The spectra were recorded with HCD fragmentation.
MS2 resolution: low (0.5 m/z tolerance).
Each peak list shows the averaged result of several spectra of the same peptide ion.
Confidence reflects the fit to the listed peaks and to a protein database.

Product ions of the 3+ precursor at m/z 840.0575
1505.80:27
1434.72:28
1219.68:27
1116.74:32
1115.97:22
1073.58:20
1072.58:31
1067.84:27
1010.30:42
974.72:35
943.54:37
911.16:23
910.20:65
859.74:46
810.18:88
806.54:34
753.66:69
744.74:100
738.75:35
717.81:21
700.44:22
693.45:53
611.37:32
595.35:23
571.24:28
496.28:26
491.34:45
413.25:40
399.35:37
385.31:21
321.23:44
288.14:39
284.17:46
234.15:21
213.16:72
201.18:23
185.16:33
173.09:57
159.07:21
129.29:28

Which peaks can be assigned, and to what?
y2 +SK at 234.15; y3 +S at 321.23; y5 +GI at 491.34; y7 +SD at 693.45; y8 +I at 806.54; y9 +H at 943.54; y10 +E at 1072.58; y11 +F at 1219.68; y13 +NT at 1434.72; y13++ at 717.81; y14 +A at 1505.80; y14++ at 753.66; y15++ +L at 810.18; y16++ +V at 859.74; y17++ +T at 910.20; y18++ +E at 974.72; y19++ +A at 1010.30; y20++ +D at 1067.84; y21++ +P at 1115.97; y21+++ at 744.74; b2 +DG at 173.09; b3 +D at 288.14; b4 +P at 385.31; b6 +DA at 571.24; b7 +E at 700.44; y10 iso1 at 1073.58

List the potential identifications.
DGDPDAETVLANTFEHISDGISSK - 0.99